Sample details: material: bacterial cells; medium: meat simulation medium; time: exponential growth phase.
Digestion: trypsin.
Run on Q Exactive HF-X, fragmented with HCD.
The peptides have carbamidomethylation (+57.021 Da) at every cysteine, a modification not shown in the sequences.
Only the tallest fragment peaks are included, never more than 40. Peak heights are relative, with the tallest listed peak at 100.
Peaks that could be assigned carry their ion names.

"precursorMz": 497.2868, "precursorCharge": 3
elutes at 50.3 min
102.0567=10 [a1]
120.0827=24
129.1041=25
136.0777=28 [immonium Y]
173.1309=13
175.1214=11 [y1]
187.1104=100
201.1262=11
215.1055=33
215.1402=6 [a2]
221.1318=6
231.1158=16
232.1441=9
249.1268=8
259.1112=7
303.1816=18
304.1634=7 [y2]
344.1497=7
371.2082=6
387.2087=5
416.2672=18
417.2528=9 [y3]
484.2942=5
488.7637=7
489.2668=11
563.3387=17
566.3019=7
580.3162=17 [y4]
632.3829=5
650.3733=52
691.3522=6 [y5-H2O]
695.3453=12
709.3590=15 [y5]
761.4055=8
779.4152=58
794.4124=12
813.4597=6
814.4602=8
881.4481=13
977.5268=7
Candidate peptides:
- ELSKPLIEYIER, 90%
Modifications: none | Elemental formula: C68H112N16O21 | Theoretical neutral mass: 1488.8188 Da | Bond coverage: 5 of 11 | Taxon: Carnobacterium divergens